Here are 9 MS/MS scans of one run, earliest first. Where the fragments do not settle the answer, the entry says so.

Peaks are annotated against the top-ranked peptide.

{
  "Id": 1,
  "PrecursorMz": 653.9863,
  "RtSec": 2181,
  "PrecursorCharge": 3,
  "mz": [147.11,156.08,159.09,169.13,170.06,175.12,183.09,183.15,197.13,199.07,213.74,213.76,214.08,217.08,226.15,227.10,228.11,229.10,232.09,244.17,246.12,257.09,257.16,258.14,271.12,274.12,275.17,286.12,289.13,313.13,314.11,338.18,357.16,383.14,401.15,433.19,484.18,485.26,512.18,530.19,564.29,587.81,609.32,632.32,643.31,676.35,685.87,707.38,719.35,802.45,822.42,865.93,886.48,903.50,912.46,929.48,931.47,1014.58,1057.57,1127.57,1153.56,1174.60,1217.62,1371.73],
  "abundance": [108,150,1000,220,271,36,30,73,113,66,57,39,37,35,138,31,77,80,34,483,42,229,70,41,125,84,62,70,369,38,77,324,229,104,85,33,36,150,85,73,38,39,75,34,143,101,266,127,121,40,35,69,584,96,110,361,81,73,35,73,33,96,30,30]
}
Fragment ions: 147.11 y1 +K | 244.17 y2 +P | 632.32 y5 +C[Carbamidomethyl]GK[Carbamyl] | 719.35 y6 +S | 929.48 y8 +PI | 1057.57 y9 +K | 1217.62 y10 +C[Carbamidomethyl] | 609.32 y10 2+ | 707.38 y12 2+ +PV | 274.12 b2 +WS | 226.15 y2-H2O | 912.46 y8-NH3 | 313.13 b3-H2O | 246.12 a2 | 214.08 SGS-H2O internal | 232.09 SGS internal | 357.16 PVC[Carbamidomethyl] internal | 485.26 PVC[Carbamidomethyl]K internal | 159.09 immonium W
Call: WSGSEPVC[Carbamidomethyl]KPISC[Carbamidomethyl]GK[Carbamyl]PK (0.85)
Molecular formula: C84H134N24O26S2
Intensity explained: 40%
Backbone bonds with an ion: 9 of 16
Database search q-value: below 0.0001
Protein's organism: Dreissena polymorpha

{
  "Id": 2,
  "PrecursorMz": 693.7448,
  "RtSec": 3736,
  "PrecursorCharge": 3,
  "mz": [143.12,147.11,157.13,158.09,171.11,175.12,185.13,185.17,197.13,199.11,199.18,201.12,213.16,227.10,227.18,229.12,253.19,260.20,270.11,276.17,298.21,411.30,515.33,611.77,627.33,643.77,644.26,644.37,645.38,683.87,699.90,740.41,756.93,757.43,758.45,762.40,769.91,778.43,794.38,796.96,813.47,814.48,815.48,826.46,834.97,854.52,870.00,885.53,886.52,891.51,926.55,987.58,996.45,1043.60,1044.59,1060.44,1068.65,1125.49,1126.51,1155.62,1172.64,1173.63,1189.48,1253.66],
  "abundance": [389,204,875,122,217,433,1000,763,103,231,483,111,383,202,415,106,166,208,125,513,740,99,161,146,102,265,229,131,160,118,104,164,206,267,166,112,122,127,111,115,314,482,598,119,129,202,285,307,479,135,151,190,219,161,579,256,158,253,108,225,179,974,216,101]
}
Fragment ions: none made
Call: unassigned

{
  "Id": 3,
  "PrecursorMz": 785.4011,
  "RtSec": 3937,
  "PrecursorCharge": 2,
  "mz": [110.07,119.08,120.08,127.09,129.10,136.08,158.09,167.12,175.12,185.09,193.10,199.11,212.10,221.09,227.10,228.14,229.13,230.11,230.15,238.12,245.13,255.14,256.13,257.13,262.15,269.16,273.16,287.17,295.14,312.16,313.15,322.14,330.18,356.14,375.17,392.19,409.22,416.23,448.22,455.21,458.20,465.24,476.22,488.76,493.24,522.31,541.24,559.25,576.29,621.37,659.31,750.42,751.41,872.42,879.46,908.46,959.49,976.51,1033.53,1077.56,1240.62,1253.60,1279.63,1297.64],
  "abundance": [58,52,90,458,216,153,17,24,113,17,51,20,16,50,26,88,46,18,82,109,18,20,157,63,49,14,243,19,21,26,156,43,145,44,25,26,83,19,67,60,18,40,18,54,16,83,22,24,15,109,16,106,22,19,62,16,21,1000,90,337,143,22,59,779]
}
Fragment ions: 175.12 y1 +R | 262.15 y2 +S | 409.22 y3 +F | 522.31 y4 +I | 621.37 y5 +V | 750.42 y6 +E | 879.46 y7 +E | 976.51 y8 +P | 488.76 y8 2+ | 1077.56 y9 +T | 1240.62 y10 +Y | 1297.64 y11 +G | 273.16 b2 +TK[Carbamyl] | 330.18 b3 +G | 493.24 b4 +Y | 158.09 y1-NH3 | 245.13 y2-NH3 | 392.19 y3-NH3 | 959.49 y8-NH3 | 1279.63 y11-H2O | 255.14 b2-H2O | 256.13 b2-NH3 | 312.16 b3-H2O | 313.15 b3-NH3 | 476.22 b4-NH3 | 193.10 GY-CO internal | 199.11 TP internal | 221.09 GY internal | 227.10 PE internal | 229.13 K[Carbamyl]G internal | 322.14 GYT internal | 356.14 PEE internal | 455.21 PEEV internal | 120.08 immonium F | 136.08 immonium Y
Call: TK[Carbamyl]GYTPEEVIFSR (0.90)
Molecular formula: C70H108N18O23
Intensity explained: 73%
Backbone bonds with an ion: 11 of 12
Protein's organism: Dreissena polymorpha

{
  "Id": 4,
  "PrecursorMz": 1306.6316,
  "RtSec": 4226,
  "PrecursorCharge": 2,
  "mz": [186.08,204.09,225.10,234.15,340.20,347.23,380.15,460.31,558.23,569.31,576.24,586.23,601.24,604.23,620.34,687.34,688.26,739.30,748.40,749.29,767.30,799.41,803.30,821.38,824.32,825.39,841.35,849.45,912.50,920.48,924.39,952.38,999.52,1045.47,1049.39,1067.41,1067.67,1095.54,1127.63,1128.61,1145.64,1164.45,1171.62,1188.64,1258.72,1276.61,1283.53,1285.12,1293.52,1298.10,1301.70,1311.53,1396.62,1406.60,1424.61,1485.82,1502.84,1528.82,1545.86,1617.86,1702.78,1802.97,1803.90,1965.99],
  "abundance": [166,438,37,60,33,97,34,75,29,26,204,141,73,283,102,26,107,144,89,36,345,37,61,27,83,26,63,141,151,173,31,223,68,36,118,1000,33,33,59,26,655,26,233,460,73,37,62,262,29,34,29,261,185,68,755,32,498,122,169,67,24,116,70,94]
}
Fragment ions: 234.15 y2 +SK | 347.23 y3 +L | 460.31 y4 +L | 620.34 y5 +C[Carbamidomethyl] | 748.40 y6 +Q | 849.45 y7 +T | 920.48 y8 +A | 1188.64 y10 +PK[Carbamyl] | 1545.86 y13 +PFI | 604.23 b5 | 767.30 b6 +Y | 824.32 b7 +G | 952.38 b8 +Q | 1067.41 b9 +D | 1164.45 b10 +P | 1311.53 b11 +F | 1424.61 b12 +I | 1171.62 y10-NH3 | 1528.82 y13-NH3 | 586.23 b5-H2O | 749.29 b6-H2O | 1049.39 b9-H2O | 1293.52 b11-H2O | 1406.60 b12-H2O | 576.24 a5 | 739.30 a6 | 924.39 a8 | 1283.53 a11 | 1396.62 a12 | 1298.10 precursor-NH3 2+ | 225.10 SH internal | 340.20 PK[Carbamyl]A internal | 569.31 PK[Carbamyl]ATQ internal
Call: YTDSHYGQDPFIPK[Carbamyl]ATQC[Carbamidomethyl]LLSK (0.90)
Molecular formula: C116H174N30O37S
Intensity explained: 63%
Backbone bonds with an ion: 15 of 21
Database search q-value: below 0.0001
Protein's organism: Dreissena polymorpha

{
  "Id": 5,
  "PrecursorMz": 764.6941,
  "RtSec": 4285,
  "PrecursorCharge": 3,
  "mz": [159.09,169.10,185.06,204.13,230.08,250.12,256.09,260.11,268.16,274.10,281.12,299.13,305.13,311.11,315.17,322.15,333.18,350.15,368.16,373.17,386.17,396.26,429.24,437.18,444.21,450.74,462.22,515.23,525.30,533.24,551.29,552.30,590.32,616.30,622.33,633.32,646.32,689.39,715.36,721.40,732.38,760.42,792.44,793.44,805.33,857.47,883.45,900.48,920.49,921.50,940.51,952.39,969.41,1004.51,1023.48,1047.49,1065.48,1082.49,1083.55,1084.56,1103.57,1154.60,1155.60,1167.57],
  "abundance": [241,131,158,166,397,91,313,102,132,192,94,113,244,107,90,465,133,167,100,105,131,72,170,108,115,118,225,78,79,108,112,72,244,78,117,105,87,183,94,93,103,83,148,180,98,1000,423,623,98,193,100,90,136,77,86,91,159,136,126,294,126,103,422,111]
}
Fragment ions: none made
Call: none found

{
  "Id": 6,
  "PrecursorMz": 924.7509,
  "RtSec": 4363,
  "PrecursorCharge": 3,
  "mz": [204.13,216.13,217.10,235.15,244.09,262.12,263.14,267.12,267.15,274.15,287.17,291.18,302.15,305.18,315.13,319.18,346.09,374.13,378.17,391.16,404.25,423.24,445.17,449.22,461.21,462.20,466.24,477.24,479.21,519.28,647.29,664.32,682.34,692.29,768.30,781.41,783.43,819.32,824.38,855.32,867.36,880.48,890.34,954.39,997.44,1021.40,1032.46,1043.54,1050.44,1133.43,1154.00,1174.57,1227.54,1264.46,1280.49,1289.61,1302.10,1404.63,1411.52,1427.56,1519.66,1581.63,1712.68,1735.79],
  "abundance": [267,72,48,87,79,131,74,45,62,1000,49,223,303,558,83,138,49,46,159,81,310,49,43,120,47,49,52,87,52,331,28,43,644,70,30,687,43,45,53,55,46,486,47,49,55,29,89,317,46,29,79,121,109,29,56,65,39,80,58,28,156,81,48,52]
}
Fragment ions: 204.13 y2 +GK | 305.18 y3 +T | 404.25 y4 +V | 519.28 y5 +D | 682.34 y6 +Y | 781.41 y7 +V | 880.48 y8 +V | 1043.54 y9 +Y | 1174.57 y10 +M | 1289.61 y11 +D | 1404.63 y12 +D | 1519.66 y13 +D | 824.38 y14 2+ +K | 1032.46 y18 2+ | 1154.00 y20 2+ +NE | 1227.54 y21 2+ +F | 319.18 b2 +K[Carbamyl]F | 466.24 b3 +F | 287.17 y3-H2O | 664.32 y6-H2O | 302.15 b2-NH3 | 449.22 b3-NH3 | 1581.63 b13-NH3 | 1712.68 b14-NH3 | 291.18 a2 | 216.13 SK internal | 235.15 YV-CO internal | 244.09 NE internal | 262.12 FN internal | 263.14 YV internal | 315.13 NEA internal | 346.09 DDD internal | 378.17 VYD internal | 391.16 FNE internal | 462.20 FNEA internal | 477.24 VVYD internal | 479.21 YDVT internal
Call: K[Carbamyl]FFNEAEESKDDDMYVVYDVTGK (0.85)
Molecular formula: C122H178N28O44S
Intensity explained: 75%
Backbone bonds with an ion: 16 of 22
Protein's organism: Dreissena polymorpha

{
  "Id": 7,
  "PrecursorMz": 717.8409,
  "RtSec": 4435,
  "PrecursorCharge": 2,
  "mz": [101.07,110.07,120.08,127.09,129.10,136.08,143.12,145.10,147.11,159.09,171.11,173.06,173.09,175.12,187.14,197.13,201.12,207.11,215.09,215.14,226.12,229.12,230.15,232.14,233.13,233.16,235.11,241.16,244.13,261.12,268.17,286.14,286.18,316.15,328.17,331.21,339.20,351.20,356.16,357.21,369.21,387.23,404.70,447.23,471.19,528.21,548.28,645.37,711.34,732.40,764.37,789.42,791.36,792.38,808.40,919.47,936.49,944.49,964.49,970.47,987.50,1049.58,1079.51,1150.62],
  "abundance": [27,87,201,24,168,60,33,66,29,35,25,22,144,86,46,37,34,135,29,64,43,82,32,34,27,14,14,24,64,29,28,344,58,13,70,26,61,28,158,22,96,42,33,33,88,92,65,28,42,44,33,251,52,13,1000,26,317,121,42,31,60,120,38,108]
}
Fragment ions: 175.12 y1 +R | 447.23 y4 +GNT | 548.28 y5 +T | 711.34 y6 +Y | 808.40 y7 +P | 404.70 y7 2+ | 964.49 y9 +GV | 1079.51 y10 +D | 356.16 b3 +C[Pyro-carbamidomethyl]VI | 471.19 b4 +D | 528.21 b5 +G | 791.36 y7-NH3 | 215.09 a2 | 328.17 a3 | 286.14 IDG internal | 136.08 immonium Y
Call: C[Pyro-carbamidomethyl]VIDGVPYTGNTR (0.70)

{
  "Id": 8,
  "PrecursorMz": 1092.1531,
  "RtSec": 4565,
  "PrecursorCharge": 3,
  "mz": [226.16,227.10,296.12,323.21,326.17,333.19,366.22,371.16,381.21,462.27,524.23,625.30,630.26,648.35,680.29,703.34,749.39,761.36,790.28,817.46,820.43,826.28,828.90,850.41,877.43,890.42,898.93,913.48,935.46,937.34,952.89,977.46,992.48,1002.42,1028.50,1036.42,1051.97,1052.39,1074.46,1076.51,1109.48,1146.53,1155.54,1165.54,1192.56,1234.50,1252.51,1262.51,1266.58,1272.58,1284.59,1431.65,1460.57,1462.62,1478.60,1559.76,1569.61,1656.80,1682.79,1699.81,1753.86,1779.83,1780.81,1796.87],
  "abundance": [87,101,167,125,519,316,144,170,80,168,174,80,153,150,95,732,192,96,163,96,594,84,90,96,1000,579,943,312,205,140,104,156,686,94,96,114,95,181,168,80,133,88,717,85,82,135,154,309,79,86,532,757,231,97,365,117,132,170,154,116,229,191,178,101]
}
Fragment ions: 462.27 y4 | 648.35 y5 +W | 749.39 y6 +T | 820.43 y7 +A | 935.46 y8 +D | 992.48 y9 +G | 1155.54 y10 +Y | 1284.59 y11 +E | 1431.65 y12 +F | 1699.81 y14 +PK[Carbamyl] | 850.41 y14 2+ | 1796.87 y15 +P | 898.93 y15 2+ | 1252.51 b10 | 1478.60 b12 +PE | 1266.58 y11-H2O | 1682.79 y14-NH3 | 1779.83 y15-NH3 | 890.42 y15-NH3 2+ | 296.12 b3-H2O | 524.23 b5-H2O | 1074.46 b9-H2O | 1234.50 b10-H2O | 1460.57 b12-H2O | 227.10 PE internal | 326.17 PID internal | 366.22 PPK[Carbamyl] internal
Call: ESPIDFC[Carbamidomethyl]KDC[Carbamidomethyl]PEPPK[Carbamyl]FEYGDATWSSLR (0.40)

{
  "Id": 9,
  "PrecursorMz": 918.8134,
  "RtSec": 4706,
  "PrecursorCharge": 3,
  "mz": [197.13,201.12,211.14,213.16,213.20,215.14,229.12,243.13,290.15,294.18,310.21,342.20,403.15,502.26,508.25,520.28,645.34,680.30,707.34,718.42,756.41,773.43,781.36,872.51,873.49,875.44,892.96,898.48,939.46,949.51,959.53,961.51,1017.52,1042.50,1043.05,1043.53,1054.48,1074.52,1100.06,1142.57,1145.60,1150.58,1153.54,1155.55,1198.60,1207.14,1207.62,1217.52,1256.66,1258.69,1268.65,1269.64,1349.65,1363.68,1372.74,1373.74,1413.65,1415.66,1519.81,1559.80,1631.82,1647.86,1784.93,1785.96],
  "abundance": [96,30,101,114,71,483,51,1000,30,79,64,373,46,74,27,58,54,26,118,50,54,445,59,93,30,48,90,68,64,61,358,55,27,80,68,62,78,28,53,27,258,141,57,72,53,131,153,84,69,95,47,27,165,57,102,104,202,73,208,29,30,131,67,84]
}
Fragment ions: none made
Call: unidentified

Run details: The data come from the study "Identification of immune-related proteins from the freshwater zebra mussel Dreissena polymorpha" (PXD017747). The sample is from Dreissena polymorpha. enzyme=trypsin. The data come from Q Exactive HF.